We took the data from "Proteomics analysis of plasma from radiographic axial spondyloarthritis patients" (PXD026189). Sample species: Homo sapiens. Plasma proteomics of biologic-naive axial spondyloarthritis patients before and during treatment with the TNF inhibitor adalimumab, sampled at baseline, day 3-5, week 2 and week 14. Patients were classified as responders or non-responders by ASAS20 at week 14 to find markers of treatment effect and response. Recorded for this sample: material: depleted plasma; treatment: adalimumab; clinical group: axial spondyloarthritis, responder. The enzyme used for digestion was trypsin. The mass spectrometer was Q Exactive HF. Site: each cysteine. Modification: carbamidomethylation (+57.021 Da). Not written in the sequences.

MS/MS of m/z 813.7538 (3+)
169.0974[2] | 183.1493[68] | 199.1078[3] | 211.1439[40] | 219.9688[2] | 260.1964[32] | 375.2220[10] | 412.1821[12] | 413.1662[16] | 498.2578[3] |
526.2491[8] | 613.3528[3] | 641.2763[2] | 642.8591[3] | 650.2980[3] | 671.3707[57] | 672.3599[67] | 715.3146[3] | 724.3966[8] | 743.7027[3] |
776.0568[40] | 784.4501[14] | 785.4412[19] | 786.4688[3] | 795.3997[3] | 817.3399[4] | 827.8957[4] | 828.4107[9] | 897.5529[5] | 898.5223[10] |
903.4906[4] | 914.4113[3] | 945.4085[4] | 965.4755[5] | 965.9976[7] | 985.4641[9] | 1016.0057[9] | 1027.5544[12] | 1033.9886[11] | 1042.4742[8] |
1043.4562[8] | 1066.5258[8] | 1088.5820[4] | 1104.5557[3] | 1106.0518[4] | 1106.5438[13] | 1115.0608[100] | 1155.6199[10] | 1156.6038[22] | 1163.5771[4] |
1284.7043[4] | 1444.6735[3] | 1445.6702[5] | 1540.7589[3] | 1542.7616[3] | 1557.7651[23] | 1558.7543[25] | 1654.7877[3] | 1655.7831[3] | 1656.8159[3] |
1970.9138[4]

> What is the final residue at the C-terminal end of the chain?
Lysine (K).

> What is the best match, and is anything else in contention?
1) LPPTTTCQQQKEELLPAQ[+0.9840]DIK | 85%

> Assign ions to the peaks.
260.1964: y2+; 375.2220: y3+; 672.3599: y6+; 785.4412: y7+; 898.5223: y8+; 1027.5544: y9+; 1156.6038: y10+; 1284.7043: y11+; 642.8591: y11++; 965.4755: y16++; 1016.0057: y17++; 1066.5258: y18++; 1115.0608: y19++; 743.7027: y19+++; 1163.5771: y20++; 776.0568: y20+++; 211.1439: b2+; 1654.7877: b14+; 827.8957: b14++; 1106.0518: y19-H2O++; 1106.5438: y19-NH3++; 183.1493: a2+; 169.0974: internal PA; 199.1078: internal PT; 413.1662: internal PAQ[+0.9840]D; 498.2578: internal PPTTT; 526.2491: internal PAQ[+0.9840]DI; 1655.7831: b14+ 13C